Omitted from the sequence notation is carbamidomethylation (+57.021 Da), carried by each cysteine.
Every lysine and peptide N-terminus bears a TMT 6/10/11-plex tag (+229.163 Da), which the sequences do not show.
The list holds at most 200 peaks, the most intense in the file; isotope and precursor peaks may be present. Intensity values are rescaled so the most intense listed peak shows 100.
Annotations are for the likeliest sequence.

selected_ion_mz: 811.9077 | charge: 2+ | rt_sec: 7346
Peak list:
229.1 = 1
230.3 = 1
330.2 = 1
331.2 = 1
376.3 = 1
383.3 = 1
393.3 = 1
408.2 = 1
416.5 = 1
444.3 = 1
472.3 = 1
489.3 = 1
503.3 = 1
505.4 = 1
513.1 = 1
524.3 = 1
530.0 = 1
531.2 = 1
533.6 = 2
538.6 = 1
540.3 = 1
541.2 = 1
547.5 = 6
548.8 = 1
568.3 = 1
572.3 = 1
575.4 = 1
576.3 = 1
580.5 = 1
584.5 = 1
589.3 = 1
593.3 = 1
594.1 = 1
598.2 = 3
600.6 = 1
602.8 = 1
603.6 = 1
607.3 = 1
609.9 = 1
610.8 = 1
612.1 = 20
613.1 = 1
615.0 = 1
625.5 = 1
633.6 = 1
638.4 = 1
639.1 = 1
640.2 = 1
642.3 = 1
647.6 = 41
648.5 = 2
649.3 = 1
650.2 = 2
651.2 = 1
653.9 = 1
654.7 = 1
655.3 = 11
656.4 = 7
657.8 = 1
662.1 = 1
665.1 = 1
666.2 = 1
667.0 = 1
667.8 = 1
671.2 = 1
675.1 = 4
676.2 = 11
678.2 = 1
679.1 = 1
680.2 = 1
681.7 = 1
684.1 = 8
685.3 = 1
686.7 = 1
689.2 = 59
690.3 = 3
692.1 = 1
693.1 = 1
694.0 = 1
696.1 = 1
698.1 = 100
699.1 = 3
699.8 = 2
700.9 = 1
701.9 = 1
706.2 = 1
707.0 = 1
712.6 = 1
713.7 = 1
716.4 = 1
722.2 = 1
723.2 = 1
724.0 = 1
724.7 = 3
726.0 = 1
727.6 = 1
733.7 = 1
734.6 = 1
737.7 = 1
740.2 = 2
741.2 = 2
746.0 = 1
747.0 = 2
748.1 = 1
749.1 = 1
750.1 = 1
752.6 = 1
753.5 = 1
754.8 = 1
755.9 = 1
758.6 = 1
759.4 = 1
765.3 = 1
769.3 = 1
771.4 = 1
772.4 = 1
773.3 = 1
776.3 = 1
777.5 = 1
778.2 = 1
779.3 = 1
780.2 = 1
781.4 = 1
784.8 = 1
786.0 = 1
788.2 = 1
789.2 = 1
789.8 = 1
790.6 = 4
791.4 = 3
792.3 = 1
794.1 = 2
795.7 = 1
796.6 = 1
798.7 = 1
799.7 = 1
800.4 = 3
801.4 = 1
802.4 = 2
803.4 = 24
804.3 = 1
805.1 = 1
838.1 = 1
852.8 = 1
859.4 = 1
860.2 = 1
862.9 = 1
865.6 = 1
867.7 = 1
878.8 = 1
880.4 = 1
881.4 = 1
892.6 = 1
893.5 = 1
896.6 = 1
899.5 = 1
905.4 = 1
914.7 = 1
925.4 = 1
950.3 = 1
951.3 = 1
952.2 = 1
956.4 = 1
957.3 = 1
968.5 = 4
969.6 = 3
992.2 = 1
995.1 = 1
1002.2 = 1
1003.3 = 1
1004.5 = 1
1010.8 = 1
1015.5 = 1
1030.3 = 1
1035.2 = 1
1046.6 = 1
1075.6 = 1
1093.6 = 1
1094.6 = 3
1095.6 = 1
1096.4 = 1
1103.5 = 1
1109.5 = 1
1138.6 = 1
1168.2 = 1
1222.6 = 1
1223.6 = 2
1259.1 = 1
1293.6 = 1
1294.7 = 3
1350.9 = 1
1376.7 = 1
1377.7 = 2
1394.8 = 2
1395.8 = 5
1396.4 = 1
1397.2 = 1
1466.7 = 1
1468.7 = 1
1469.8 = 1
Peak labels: y9 968.5; b3 655.3; b8^2+ 612.1; b9^2+ 647.6; b10 1394.8; b10^2+ 698.1; b10-18^2+ 689.2
Call: YFDFGPHEATPL
ID confidence: high
Mods: only the fixed ones; Molecular formula: C75[13C]4H108N15[15N]O21; Theoretical neutral mass: 1621.7979 Da; Share of listed intensity explained: 53%; Bonds covered: 4 of 11; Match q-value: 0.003; Protein's organism: Paratrimastix pyriformis; Observed mass: 1621.801 Da; Stretches of unproven order: Y1-D3, F4-E8, P11-L12

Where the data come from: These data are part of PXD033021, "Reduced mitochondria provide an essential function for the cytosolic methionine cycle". The sample comes from Paratrimastix pyriformis. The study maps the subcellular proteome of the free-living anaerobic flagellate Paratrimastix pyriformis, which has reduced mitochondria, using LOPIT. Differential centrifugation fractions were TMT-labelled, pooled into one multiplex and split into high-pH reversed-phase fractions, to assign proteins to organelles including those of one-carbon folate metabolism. The sample: material: cells; tmt channels: differential centrifugation subcellular fractions (LOPIT). The enzyme used for digestion was trypsin. Spectra from Orbitrap Fusion, fragmentation method CID. Low-resolution MS/MS; allow 0.5 m/z on fragment masses.